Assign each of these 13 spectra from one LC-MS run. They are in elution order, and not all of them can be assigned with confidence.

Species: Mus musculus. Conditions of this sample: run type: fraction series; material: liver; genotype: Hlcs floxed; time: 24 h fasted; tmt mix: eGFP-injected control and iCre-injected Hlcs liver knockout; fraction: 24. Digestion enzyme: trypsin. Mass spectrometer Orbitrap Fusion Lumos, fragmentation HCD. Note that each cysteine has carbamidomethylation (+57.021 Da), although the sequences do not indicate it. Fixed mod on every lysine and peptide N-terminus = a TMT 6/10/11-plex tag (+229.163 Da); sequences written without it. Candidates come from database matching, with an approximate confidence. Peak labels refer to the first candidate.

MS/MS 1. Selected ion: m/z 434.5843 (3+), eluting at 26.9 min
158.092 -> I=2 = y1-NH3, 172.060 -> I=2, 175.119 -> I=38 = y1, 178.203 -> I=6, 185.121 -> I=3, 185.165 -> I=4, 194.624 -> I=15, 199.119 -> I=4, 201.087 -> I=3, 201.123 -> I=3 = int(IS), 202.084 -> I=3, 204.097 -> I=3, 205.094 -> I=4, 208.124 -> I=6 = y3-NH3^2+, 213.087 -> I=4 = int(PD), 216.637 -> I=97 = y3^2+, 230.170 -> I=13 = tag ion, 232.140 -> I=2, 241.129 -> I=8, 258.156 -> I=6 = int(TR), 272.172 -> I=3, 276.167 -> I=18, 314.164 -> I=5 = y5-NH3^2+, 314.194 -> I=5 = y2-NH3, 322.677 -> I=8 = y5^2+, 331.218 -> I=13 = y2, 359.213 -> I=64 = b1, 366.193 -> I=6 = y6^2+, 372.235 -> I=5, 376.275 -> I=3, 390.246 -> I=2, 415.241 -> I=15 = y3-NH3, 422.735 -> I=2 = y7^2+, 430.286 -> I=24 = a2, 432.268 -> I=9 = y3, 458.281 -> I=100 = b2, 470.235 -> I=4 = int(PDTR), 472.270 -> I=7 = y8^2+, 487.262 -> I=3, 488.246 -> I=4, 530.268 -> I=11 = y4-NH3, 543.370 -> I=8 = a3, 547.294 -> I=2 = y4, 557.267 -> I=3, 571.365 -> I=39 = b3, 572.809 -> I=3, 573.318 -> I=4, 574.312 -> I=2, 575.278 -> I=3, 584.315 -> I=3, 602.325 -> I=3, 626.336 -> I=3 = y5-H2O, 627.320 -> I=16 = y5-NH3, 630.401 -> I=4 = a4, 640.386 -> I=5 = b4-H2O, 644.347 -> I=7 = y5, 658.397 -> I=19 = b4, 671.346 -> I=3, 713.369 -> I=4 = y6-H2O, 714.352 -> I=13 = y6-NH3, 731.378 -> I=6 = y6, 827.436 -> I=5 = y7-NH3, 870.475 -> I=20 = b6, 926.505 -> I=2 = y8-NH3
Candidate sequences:
- EVISPDTRR (99%)
Error: +0.7 ppm
Backbone bonds with an ion: 8 of 8
Precursor neutral mass: 1300.731 Da
Residues whose order the peaks leave open: none

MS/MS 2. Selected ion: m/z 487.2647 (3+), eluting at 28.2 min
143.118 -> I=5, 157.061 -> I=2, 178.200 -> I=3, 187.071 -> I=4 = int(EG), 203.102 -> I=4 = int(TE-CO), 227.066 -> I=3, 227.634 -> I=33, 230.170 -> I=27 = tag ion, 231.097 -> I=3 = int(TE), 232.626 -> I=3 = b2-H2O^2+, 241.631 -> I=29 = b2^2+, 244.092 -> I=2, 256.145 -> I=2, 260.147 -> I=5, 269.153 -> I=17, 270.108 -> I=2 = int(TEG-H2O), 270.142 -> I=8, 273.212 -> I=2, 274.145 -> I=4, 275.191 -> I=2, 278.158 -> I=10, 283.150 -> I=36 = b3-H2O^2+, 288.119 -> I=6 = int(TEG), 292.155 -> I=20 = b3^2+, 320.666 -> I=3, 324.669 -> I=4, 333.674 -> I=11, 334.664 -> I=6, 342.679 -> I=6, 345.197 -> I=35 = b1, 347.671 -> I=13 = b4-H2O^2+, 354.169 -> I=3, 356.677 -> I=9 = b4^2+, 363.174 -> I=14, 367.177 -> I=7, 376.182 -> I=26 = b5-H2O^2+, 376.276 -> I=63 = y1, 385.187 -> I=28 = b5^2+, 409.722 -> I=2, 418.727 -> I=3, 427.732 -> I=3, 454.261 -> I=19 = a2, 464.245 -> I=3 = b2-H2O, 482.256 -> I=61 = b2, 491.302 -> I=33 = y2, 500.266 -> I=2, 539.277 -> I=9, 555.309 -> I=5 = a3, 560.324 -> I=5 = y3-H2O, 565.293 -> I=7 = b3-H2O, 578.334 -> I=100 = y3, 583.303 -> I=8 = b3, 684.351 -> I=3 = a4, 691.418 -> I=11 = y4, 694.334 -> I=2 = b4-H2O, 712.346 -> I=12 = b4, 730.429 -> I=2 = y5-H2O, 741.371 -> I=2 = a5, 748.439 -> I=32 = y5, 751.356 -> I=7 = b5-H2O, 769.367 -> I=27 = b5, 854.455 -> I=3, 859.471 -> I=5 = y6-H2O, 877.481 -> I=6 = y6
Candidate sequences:
- DHTEGLSDK (99%)
Error: +0.2 ppm
Backbone bonds with an ion: 8 of 8
Precursor neutral mass: 1458.772 Da
Residues whose order the peaks leave open: none

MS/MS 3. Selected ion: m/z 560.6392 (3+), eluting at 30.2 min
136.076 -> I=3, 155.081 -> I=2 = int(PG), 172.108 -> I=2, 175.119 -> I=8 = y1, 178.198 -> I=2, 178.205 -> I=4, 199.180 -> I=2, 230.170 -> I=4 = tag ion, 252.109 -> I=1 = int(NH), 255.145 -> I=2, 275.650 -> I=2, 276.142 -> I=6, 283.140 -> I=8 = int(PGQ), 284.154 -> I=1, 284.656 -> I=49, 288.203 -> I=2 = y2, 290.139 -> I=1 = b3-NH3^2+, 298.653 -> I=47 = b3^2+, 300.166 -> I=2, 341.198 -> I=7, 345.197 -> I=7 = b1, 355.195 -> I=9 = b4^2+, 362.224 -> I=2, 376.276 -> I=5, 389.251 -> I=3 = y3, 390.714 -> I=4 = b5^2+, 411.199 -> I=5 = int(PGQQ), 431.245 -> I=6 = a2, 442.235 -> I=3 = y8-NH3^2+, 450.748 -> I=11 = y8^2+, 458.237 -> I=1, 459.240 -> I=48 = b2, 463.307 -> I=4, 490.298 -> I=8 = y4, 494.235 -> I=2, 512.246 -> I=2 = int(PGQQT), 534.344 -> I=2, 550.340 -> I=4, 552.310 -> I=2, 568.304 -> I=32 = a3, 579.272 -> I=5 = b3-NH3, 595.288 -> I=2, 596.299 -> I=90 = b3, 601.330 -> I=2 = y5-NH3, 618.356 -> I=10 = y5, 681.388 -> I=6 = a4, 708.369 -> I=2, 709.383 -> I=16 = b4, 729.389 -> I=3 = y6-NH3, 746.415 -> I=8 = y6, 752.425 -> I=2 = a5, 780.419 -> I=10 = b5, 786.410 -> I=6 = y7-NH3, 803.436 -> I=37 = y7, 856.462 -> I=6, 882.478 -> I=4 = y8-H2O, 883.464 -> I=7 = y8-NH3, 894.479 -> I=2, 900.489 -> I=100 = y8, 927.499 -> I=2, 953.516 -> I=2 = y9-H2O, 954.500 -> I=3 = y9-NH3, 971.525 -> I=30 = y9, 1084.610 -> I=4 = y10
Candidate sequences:
- DNHLAPGQQTTLR (99%)
Error: +0.2 ppm
Backbone bonds with an ion: 12 of 12
Precursor neutral mass: 1678.896 Da
Residues whose order the peaks leave open: none

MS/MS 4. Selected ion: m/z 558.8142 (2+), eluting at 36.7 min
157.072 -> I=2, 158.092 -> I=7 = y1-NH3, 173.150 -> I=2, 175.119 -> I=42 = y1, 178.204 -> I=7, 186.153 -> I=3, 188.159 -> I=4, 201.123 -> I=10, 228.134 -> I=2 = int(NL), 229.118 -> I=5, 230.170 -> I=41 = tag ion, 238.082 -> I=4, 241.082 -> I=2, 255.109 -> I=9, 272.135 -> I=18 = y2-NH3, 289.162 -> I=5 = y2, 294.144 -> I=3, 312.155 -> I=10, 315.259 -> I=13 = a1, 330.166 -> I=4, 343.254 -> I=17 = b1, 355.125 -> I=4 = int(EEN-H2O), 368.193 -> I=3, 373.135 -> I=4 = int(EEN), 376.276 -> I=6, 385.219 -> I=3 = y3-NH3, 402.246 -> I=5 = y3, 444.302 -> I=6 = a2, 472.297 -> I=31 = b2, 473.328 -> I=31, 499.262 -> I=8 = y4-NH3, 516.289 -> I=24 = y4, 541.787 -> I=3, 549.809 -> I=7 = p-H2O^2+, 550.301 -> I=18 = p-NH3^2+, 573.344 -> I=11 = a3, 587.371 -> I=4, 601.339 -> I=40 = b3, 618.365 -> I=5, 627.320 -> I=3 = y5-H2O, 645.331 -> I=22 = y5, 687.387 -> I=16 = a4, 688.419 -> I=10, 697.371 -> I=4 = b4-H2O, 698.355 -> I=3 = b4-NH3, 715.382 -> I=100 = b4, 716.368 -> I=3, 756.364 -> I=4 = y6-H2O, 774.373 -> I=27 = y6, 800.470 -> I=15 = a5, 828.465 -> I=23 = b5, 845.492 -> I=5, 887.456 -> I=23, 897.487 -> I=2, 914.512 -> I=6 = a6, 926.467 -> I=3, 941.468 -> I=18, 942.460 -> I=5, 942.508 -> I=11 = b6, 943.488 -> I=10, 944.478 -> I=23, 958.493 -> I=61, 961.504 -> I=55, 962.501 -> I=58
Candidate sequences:
- LEENLNR (99%)
Error: +0.1 ppm
Backbone bonds with an ion: 6 of 6
Precursor neutral mass: 1115.614 Da
Residues whose order the peaks leave open: none

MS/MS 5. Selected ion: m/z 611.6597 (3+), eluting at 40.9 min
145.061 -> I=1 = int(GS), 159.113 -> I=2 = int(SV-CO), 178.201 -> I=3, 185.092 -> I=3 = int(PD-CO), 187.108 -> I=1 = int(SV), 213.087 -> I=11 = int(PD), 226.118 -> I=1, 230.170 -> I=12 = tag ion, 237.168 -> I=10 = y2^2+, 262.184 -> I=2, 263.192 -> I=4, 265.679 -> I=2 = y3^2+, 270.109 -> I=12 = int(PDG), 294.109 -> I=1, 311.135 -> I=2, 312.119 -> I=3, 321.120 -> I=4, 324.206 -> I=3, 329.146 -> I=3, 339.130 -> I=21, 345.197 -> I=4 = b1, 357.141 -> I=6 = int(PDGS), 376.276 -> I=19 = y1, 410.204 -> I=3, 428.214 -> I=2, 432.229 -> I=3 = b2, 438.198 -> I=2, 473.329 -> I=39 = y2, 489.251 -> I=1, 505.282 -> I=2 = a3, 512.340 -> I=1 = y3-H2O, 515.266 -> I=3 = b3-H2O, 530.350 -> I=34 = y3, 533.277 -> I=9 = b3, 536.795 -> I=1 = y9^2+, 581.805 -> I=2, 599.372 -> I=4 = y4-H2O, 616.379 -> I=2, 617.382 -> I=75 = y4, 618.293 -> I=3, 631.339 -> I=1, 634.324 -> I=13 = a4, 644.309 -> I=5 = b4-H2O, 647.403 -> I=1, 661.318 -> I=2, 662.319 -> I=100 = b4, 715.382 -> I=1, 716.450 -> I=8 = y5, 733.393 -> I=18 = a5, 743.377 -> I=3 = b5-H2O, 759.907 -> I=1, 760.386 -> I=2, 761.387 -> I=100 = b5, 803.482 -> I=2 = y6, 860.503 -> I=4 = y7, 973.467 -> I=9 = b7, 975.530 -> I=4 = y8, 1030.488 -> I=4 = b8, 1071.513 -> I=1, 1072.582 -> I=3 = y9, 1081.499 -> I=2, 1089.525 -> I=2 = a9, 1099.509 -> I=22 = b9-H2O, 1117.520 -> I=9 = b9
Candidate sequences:
- DSTEVPDGSVSGPK (99%)
Error: +0.2 ppm
Backbone bonds with an ion: 13 of 13
Precursor neutral mass: 1831.957 Da
Residues whose order the peaks leave open: none

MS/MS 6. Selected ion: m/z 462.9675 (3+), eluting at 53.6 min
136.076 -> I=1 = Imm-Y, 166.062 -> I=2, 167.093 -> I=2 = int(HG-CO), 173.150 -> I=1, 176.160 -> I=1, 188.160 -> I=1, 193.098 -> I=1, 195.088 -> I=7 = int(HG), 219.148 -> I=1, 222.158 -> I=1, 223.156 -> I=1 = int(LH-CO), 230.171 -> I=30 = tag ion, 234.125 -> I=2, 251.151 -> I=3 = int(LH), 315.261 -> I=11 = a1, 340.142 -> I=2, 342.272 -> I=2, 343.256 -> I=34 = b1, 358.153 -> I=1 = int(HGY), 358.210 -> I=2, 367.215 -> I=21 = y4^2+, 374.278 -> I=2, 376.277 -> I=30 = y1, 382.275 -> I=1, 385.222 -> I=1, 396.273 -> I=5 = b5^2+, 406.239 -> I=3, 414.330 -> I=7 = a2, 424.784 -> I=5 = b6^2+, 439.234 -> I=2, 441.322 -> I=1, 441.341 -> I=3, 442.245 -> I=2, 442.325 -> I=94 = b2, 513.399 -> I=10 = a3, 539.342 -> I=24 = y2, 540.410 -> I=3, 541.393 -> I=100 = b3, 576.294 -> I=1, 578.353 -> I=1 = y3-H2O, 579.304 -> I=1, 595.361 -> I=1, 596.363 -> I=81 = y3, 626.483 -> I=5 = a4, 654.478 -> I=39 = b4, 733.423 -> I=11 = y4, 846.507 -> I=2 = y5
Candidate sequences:
- IVVLHGYK (99%)
Error: +0.4 ppm
Backbone bonds with an ion: 7 of 7
Precursor neutral mass: 1385.881 Da
Residues whose order the peaks leave open: none

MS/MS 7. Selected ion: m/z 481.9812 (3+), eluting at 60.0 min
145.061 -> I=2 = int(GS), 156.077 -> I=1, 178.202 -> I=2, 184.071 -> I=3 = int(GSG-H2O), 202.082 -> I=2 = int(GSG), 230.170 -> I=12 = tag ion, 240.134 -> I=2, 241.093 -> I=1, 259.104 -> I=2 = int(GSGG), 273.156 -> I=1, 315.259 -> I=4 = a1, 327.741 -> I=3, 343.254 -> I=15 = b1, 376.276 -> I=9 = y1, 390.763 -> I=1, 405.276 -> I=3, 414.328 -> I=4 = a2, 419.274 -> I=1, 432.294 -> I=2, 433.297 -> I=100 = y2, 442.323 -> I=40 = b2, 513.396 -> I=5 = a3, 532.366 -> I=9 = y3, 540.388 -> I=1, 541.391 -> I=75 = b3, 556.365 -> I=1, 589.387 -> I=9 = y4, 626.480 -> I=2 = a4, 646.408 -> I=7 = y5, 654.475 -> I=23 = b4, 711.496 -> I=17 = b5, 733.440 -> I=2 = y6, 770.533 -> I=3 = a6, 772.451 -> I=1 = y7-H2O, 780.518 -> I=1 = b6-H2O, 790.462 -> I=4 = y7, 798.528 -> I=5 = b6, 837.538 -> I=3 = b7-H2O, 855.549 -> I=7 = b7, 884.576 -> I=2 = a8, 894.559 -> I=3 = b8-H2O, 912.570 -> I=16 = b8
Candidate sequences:
- LVVLGSGGVGK (50%)
- LVVIGSGGVGK (50%)
These differ only by I and L, which have the same mass.
Precursor neutral mass: 1442.922 Da

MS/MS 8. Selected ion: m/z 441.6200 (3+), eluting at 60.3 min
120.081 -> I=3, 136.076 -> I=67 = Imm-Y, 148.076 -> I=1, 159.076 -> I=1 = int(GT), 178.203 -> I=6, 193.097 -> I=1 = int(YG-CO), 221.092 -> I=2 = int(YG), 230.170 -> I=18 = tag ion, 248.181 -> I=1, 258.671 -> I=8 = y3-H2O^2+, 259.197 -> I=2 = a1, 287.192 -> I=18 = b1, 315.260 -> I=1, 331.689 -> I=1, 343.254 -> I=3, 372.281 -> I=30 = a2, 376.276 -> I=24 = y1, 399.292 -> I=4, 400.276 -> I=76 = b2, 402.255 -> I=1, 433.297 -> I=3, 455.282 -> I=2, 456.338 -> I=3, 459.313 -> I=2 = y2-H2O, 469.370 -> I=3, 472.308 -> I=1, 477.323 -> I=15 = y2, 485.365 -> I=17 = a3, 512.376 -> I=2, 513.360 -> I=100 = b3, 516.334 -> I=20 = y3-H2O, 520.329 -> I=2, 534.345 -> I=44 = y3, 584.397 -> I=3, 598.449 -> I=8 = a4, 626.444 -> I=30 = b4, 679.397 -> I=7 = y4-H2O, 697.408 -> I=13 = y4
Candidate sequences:
- GILLYGTK (99%)
Error: +0.5 ppm
Backbone bonds with an ion: 7 of 7
Precursor neutral mass: 1321.838 Da
Residues whose order the peaks leave open: none

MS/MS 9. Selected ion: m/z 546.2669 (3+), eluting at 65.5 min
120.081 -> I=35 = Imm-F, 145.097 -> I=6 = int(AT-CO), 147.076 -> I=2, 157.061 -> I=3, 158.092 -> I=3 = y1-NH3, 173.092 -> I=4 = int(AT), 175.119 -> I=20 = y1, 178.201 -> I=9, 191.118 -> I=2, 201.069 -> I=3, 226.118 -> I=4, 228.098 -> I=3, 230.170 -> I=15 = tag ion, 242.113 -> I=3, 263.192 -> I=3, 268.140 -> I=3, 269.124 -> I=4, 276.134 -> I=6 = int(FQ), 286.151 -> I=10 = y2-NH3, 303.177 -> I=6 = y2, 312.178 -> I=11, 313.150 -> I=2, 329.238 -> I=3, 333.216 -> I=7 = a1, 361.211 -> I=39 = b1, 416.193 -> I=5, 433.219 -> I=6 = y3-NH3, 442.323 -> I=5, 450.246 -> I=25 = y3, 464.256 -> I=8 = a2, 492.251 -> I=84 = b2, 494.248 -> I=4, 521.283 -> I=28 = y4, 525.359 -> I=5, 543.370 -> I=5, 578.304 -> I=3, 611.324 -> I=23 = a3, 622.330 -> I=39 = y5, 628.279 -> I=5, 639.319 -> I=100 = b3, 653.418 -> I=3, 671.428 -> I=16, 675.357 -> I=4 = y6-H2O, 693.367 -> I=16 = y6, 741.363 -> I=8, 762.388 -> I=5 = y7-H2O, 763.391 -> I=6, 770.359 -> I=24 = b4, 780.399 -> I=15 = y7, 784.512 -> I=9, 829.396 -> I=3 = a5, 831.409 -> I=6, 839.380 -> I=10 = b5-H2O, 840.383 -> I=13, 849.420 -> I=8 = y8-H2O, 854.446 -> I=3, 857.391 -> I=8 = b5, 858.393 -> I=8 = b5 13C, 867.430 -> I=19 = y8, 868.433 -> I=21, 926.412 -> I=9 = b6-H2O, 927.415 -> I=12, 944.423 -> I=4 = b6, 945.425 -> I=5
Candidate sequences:
- MMFMSSATAFQR (99%)
Error: +0.9 ppm
Backbone bonds with an ion: 11 of 11
Precursor neutral mass: 1635.779 Da
Residues whose order the peaks leave open: none

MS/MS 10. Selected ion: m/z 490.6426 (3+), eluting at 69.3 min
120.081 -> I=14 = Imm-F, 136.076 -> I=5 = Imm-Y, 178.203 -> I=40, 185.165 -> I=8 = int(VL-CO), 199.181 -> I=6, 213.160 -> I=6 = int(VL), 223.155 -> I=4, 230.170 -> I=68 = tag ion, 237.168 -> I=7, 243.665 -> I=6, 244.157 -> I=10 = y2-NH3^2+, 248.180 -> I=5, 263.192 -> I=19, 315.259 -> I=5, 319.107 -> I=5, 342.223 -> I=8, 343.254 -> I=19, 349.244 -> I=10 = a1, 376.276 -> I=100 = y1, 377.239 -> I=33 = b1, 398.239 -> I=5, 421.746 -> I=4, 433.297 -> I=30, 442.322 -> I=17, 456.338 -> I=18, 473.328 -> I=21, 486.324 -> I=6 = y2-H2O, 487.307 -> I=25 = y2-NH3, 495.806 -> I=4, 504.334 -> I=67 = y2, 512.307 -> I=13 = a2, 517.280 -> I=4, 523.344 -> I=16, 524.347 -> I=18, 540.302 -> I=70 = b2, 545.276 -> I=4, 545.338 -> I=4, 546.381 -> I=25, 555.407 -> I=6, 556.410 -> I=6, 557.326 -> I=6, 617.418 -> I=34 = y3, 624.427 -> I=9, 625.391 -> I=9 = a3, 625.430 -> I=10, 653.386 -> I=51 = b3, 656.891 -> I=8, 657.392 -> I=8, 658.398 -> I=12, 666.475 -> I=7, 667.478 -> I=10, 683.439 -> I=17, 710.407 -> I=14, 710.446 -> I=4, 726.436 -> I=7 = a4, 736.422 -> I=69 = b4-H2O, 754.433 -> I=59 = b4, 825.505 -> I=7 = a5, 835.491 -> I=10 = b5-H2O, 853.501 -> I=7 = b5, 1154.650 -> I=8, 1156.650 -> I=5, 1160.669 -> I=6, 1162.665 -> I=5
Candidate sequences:
- FYLTVLQK (99%)
Error: +0.0 ppm
Backbone bonds with an ion: 7 of 7
Precursor neutral mass: 1468.906 Da
Residues whose order the peaks leave open: none

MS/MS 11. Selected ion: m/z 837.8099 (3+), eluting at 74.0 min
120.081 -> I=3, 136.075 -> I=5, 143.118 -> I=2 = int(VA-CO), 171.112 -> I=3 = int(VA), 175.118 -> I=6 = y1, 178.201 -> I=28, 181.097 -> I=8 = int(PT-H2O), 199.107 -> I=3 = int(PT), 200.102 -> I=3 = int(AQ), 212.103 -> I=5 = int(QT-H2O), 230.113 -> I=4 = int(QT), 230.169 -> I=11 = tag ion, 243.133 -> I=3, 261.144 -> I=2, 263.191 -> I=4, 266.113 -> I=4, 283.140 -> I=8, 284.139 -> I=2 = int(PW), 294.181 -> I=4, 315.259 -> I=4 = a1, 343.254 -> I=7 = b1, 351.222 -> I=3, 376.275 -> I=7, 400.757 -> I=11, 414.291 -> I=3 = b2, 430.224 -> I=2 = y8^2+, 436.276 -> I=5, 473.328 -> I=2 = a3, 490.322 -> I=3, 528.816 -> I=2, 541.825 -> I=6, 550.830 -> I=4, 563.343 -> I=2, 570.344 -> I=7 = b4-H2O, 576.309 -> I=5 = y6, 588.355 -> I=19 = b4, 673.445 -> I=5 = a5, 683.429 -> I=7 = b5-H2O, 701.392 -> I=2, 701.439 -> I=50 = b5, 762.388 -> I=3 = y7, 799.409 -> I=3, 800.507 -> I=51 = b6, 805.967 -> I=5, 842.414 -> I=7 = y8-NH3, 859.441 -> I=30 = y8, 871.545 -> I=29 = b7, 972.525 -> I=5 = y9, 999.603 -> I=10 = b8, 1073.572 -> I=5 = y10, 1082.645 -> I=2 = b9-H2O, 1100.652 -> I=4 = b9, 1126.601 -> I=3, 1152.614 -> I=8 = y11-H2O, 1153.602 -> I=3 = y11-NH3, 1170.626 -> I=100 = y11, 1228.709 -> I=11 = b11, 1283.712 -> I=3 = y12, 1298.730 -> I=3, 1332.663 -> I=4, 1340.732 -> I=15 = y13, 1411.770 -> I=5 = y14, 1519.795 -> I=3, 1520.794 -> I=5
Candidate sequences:
- IASSIVAQTAGIPTLPWSGSGLR (99%)
Error: +0.8 ppm
Backbone bonds with an ion: 17 of 22
Precursor neutral mass: 2510.408 Da
Residues whose order the peaks leave open: S18-L22

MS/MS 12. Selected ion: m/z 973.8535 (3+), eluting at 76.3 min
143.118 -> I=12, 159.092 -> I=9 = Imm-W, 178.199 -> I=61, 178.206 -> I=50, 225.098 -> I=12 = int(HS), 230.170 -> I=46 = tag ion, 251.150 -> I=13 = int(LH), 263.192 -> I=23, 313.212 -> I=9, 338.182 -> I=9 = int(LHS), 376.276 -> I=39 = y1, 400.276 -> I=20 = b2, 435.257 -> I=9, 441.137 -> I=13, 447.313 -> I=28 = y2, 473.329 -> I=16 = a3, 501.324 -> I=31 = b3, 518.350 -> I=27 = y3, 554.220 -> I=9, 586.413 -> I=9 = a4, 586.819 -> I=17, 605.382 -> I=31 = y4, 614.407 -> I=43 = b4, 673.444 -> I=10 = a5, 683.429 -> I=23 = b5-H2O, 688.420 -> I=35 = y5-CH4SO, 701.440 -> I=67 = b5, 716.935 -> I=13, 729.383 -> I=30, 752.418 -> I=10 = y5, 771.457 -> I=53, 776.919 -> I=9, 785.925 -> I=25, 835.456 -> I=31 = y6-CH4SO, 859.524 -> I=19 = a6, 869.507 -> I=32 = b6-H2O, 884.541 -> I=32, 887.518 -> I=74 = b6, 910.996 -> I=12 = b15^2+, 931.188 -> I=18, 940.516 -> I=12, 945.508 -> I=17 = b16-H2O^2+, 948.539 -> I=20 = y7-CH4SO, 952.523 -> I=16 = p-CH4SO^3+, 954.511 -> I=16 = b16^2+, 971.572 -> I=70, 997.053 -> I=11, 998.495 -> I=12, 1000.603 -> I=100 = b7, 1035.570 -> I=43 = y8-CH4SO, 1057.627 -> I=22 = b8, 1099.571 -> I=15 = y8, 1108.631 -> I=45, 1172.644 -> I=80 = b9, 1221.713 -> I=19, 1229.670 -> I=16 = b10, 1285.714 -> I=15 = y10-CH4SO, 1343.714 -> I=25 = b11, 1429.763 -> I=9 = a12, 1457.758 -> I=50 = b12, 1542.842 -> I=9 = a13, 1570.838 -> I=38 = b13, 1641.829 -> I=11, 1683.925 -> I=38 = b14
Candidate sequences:
- GLTLSWIGDGNNILHSIM[Oxidation]M[Oxidation]SAAK (99%)
Error: -0.4 ppm
Backbone bonds with an ion: 20 of 22
Precursor neutral mass: 2918.539 Da
Residues whose order the peaks leave open: G1-L2, I17-M18

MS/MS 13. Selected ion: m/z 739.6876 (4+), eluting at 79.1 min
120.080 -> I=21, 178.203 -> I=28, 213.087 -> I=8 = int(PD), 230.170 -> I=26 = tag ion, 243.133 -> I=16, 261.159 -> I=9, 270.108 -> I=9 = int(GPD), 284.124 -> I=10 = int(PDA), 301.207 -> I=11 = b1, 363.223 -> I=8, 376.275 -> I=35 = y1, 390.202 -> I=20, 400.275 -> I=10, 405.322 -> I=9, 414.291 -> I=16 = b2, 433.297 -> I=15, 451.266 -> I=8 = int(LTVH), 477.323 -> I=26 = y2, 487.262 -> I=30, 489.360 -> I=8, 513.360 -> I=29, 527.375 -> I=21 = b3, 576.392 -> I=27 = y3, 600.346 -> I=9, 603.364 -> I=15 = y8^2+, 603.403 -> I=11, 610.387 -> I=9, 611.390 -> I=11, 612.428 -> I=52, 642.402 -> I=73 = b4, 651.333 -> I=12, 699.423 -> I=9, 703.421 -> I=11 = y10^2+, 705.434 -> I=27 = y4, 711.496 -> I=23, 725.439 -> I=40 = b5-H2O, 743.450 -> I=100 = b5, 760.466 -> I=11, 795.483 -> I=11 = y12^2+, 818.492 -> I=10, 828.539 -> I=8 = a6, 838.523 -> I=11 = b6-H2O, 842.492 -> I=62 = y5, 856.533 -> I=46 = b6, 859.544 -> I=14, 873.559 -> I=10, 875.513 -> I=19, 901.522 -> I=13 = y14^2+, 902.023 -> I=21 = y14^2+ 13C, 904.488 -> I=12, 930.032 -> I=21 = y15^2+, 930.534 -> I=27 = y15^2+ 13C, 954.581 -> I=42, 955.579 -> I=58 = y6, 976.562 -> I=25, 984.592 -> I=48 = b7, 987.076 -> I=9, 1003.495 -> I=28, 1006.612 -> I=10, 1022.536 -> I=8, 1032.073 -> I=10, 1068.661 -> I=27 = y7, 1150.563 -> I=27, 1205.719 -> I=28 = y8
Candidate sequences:
- ALLDTLQLGPDALTVHLIHEVTK (99%)
Error: +0.1 ppm
Backbone bonds with an ion: 19 of 22
Precursor neutral mass: 2954.721 Da
Residues whose order the peaks leave open: P10-D11, A12-L13, T14-V15